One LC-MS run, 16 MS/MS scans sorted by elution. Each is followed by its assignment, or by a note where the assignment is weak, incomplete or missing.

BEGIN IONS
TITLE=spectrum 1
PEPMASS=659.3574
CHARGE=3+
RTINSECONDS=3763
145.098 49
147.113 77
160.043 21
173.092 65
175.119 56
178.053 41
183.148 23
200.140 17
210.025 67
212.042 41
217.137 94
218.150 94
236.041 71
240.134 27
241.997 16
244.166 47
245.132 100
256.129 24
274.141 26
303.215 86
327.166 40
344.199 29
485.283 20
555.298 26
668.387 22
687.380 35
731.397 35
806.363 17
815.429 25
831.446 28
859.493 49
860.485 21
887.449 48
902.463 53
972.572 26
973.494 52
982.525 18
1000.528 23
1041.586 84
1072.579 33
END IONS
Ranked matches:
1) KETGENFKPLYLHDKR picked at isotope +1: 90%
Molecular formula: C89H139N25O26 | Explained intensity: 20%
Peak assignments: y1 (175.119), b2-H2O (240.134), y2 (303.215), y4 (555.298), y5 (668.387), b7 (806.363), y6 (831.446), y8 (1041.586)

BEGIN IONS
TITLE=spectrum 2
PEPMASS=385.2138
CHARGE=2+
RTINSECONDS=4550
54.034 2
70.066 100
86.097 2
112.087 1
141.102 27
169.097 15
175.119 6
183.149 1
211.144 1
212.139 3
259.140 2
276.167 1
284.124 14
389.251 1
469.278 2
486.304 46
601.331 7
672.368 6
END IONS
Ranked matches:
1) PADPITR: 99%
Molecular formula: C33H56N10O11 | Explained intensity: 98% | Cleavage: one end was not made by the enzyme
Peak assignments: immonium P (70.066), immonium L/I (86.097), immonium R-NH3 (112.087), a2 (141.102), b2 (169.097), y1 (175.119), int. PI-CO (183.149), int. PI (211.144), y2-NH3 (259.140), y2 (276.167), b3 (284.124), y3 (389.251), y4-NH3 (469.278), y4 (486.304), y5 (601.331), y6 (672.368)

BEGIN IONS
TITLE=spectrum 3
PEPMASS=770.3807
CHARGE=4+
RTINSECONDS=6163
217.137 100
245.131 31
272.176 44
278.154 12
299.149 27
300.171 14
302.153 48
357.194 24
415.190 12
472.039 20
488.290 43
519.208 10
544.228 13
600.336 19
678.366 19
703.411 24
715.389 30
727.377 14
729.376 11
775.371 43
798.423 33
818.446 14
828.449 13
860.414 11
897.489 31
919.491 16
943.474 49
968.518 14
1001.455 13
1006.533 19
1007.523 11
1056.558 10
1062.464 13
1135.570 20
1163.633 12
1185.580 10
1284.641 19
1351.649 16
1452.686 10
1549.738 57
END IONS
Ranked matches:
1) IMGMQAPMKEQIAVPTSEESTDSKPLMK picked at isotope +1: 85%
Molecular formula: C130H221N33O44S4 | Explained intensity: 56%
Peak assignments: a2 (217.137), b2 (245.131), y2 (278.154), b3 (302.153), int. PMK (357.194), b4-H2O (415.190), y4 (488.290), b5-NH3 (544.228), y6 (703.411), int. PMKEQI (727.377), y14 2+ (775.371), y7 (818.446), y16 2+ (860.414), y8 (919.491), y9 (1006.533), y10 (1135.570), y12 (1351.649), y13 (1452.686), y14 (1549.738)

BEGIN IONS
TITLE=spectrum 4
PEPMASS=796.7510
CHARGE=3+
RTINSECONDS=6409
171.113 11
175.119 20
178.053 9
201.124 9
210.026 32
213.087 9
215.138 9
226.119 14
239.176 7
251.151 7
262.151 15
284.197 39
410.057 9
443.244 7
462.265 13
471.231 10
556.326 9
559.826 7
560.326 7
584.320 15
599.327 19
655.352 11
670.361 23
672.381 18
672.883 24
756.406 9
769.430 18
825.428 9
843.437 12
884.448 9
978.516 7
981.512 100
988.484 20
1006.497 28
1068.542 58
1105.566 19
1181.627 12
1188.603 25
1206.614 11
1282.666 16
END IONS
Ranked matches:
1) LGYHLATSYVTLSPDVAHTSVR picked at isotope +1: 99%
Molecular formula: C107H167N29O33 | Explained intensity: 72%
Peak assignments: b2 (171.113), y1 (175.119), int. VT (201.124), int. PD (213.087), int. TL (215.138), int. HL (251.151), y4 (462.265), b4 (471.231), a5 (556.326), b5 (584.320), y5 (599.327), b6 (655.352), y6 (670.361), b7 (756.406), y7 (769.430), b8-H2O (825.428), b8 (843.437), y8 (884.448), y9 (981.512), b9-H2O (988.484), b9 (1006.497), y10 (1068.542), b10 (1105.566), y11 (1181.627), b11-H2O (1188.603), b11 (1206.614), y12 (1282.666)

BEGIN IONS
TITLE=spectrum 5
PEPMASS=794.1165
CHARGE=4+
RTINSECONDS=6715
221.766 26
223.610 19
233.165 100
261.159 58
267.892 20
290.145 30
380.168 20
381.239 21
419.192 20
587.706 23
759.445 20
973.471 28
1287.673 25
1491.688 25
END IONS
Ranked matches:
1) LFFQHQGDHALYYGTYDEPSRLDEDR picked at isotope +1: 60%
Peak assignments: a2 (233.165), b2 (261.159), y2 (290.145), y3 (419.192), b8 (973.471)

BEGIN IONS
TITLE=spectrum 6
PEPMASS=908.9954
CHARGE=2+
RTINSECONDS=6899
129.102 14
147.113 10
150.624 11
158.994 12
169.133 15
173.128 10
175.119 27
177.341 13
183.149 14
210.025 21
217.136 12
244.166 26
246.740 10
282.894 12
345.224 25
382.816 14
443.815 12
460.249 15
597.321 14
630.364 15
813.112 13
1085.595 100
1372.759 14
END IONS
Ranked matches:
1) LMTVSSLPGTTVAVN[Deamidated]AVR: 90%
Molecular formula: C78H137N21O26S | Explained intensity: 49%
Peak assignments: y1 (175.119), a2 (217.136), y3 (345.224), y4 (460.249), y6 (630.364), y11 (1085.595), y14 (1372.759)

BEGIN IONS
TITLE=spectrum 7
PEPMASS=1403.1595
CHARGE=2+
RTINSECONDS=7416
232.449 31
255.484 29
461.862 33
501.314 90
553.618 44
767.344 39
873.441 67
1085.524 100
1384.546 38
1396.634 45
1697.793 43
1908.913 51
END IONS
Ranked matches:
1) GTDFAFQEVIATQSSHPDAGEDAALAR picked at isotope +1: 55%
Peak assignments: y5 (501.314), b7 (767.344), y9 (873.441), y11 (1085.524), y14 (1396.634), y19 (1908.913)

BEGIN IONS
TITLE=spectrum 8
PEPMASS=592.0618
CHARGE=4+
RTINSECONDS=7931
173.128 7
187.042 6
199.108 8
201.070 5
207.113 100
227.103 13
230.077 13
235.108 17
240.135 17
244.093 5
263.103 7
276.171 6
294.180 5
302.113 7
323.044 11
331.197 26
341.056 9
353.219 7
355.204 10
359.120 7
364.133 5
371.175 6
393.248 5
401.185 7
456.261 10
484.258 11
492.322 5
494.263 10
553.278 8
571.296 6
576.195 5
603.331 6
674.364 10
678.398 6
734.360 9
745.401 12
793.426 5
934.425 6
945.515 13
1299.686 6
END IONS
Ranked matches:
1) MPAAISYMSIPEKSLAAFTHAK picked at isotope +1: 99%
Molecular formula: C107H170N26O30S2 | Explained intensity: 32%
Peak assignments: int. PAA (240.135), int. PAAI (353.219), y3 (355.204), b4 (371.175), y4 (456.261), b5 (484.258), b6-H2O (553.278), b6 (571.296), y5 (603.331), y6 (674.364), b7 (734.360), y7 (745.401), b9-H2O (934.425), y9 (945.515), y12 (1299.686)

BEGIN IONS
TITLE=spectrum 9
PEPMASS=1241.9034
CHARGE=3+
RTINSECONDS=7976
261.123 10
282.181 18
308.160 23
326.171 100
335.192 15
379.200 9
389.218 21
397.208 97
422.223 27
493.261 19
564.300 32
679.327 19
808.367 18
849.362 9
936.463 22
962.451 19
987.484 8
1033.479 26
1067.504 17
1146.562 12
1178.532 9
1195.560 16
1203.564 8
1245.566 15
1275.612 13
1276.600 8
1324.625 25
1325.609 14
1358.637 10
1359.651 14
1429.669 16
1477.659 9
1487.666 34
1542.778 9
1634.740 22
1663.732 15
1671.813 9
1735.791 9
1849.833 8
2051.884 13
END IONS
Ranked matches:
1) DPLAPYKSDEEIALESDNTFYEQMKEDAASSTK picked at isotope +1: 99%
Molecular formula: C160H244N38O62S | Explained intensity: 82%
Peak assignments: int. PY (261.123), int. PLA (282.181), b3-H2O (308.160), b3 (326.171), y3 (335.192), b4-H2O (379.200), int. PYK (389.218), b4 (397.208), y4 (422.223), y5 (493.261), y6 (564.300), y7 (679.327), y8 (808.367), y9 (936.463), b9 (987.484), y10 (1067.504), y11-NH3 (1178.532), y11 (1195.560), b11 (1245.566), b12 (1358.637), b12 M+1 (1359.651), b13 (1429.669), y13 (1487.666), b14 (1542.778), y14 (1634.740), y29 2+ (1663.732), b15 (1671.813), y15 (1735.791), y16 (1849.833), y18 (2051.884)

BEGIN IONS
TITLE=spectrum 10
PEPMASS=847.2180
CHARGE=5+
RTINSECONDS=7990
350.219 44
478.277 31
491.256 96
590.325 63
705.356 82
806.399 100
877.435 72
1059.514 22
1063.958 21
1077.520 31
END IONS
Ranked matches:
1) IVHQTSTGASNEALMRELGVLERAEC[Carbamidomethyl]QTAAEATDVTQSR picked at isotope +2: 60%
Peak assignments: b3 (350.219), b4 (478.277), y4 (491.256), y5 (590.325), y6 (705.356), y7 (806.399), y8 (877.435), y10-H2O (1059.514), y10 (1077.520)

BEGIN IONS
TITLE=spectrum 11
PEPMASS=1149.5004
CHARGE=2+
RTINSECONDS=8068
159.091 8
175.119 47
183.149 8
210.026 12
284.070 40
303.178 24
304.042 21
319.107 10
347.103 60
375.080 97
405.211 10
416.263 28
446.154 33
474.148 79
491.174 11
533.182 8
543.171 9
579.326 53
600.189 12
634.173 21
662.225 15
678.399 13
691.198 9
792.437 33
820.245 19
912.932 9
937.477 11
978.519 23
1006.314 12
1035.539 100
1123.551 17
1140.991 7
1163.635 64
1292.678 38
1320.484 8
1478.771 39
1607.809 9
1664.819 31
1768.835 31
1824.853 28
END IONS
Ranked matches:
1) C[Pyro-carbamidomethyl]C[Carbamidomethyl]AVC[Carbamidomethyl]GEWEKGWNVYLQR: 90%
Explained intensity: 81%
Peak assignments: immonium W (159.091), y1 (175.119), y2 (303.178), b2 (304.042), int. C[Carbamidomethyl]GE (347.103), b3 (375.080), int. YLQ (405.211), y3 (416.263), a4 (446.154), b4 (474.148), int. C[Carbamidomethyl]AVC[Carbamidomethyl] (491.174), int. C[Carbamidomethyl]GEW (533.182), y4 (579.326), b5 (634.173), y5 (678.399), b6 (691.198), y6 (792.437), b7 (820.245), y14 2+ (912.932), y7 (978.519), b8 (1006.314), y8 (1035.539), p-NH3 2+ (1140.991), y9 (1163.635), y10 (1292.678), b11 (1320.484), y12 (1607.809), y13 (1664.819), y14 (1824.853)

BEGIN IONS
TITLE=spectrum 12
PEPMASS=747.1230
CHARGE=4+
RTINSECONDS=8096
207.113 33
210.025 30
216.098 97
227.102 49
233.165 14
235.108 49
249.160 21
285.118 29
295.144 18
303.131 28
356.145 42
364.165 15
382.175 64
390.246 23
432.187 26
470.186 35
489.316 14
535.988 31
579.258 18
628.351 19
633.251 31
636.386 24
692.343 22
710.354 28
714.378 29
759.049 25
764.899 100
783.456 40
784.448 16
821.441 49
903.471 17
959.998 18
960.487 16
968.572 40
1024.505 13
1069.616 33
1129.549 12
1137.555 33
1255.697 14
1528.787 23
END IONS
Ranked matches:
1) SQSFFLPEENYITGDWTGKFFVSKR picked at isotope +2: 99%
Molecular formula: C140H199N33O40 | Explained intensity: 85%
Peak assignments: int. SF-CO (207.113), b2 (216.098), int. PE (227.102), int. SF (235.108), b3-H2O (285.118), int. FF (295.144), b3 (303.131), int. PEE (356.145), int. SFF-H2O (364.165), int. SFF (382.175), y3 (390.246), b4-H2O (432.187), int. PEEN (470.186), y4 (489.316), b5-H2O (579.258), y10 2+ (628.351), int. PEENY (633.251), y5 (636.386), b6-H2O (692.343), b6 (710.354), y12 2+ (714.378), y13 2+ (764.899), y6 (783.456), y14 2+ (821.441), y16 2+ (959.998), y8 (968.572), y17 2+ (1024.505), y9 (1069.616), y19 2+ (1137.555), y10 (1255.697), y13 (1528.787)

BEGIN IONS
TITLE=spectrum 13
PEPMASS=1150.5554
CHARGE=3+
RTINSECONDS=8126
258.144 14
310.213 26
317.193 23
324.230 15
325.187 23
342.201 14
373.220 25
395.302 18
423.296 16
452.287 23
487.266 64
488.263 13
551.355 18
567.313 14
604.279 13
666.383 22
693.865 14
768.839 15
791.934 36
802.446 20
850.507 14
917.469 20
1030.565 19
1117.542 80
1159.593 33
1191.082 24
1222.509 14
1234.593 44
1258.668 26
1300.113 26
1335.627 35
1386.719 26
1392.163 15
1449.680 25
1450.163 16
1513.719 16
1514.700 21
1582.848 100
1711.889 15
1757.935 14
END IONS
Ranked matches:
1) AMSEGKTSWEDVVDAMQPVQVELDEKIDAAR picked at isotope +2: 90%
Molecular formula: C146H235N39O53S2 | Explained intensity: 40%
Peak assignments: y3 (317.193), int. QPV (325.187), int. VEL (342.201), b6 (604.279), int. PVQVEL (666.383), y12 2+ (693.865), y14 2+ (791.934), y7 (802.446), y8 (917.469), y9 (1030.565), y10 (1159.593), b11 (1222.509), y11 (1258.668), y12 (1386.719), y14 (1582.848)

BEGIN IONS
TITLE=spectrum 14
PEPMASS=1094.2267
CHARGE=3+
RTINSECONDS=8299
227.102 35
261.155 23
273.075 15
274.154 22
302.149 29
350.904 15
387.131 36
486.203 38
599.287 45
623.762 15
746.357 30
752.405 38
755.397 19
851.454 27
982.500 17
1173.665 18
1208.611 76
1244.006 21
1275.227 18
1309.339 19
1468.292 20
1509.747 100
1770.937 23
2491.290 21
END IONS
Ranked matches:
1) C[Carbamidomethyl]PEVLFKPSLIGLDEAPGFPEMVYQSINK picked at isotope +2: 90%
Molecular formula: C150H232N34O44S2 | Explained intensity: 69%
Peak assignments: int. PE (227.102), y2 (261.155), int. PGF (302.149), b3 (387.131), b4 (486.203), b5 (599.287), b6 (746.357), y6 (752.405), y7 (851.454), y8 (982.500), y10 (1208.611), y13 (1509.747)

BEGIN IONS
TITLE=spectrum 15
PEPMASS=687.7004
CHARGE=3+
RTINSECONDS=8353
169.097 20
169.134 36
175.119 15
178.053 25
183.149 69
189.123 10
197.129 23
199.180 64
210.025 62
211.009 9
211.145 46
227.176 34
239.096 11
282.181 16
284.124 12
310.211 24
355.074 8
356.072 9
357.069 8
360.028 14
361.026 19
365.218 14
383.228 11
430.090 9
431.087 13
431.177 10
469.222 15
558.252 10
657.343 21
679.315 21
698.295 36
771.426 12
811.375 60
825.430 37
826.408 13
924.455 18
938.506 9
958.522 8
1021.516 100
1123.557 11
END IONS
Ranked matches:
1) LLSDLDPALTPILNDMYR picked at isotope +1: 99%
Molecular formula: C92H150N22O29S | Explained intensity: 62%
Peak assignments: int. PA (169.097), y1 (175.119), int. PI-CO (183.149), a2 (199.180), int. PI (211.145), b2 (227.176), int. PAL (282.181), int. DPA (284.124), int. PALT (383.228), int. SDLD (431.177), y3 (469.222), b6 (657.343), y5 (698.295), y6 (811.375), b8 (825.430), y7 (924.455), b9 (938.506), y8 (1021.516)

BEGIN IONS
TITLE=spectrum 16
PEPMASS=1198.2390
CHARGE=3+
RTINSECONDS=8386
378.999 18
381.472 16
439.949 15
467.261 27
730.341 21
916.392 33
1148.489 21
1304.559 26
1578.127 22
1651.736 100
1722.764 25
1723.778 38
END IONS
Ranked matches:
1) YTTVM[Oxidation]AATAAEPAGLQYLAPYSGVTMGEYFMNR picked at isotope +2: 60%
Peak assignments: int. PAGLQ (467.261), y5 (730.341), y7 (916.392), y9 (1148.489), y11 (1304.559), y14 (1651.736), y15 (1722.764), y15 M+1 (1723.778)

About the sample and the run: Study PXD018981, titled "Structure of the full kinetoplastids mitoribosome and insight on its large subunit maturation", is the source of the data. The study's record names Leishmania tarentolae and Trypanosoma cruzi cruzi. Cleaved with trypsin. How were the spectra acquired? On Q Exactive, using HCD.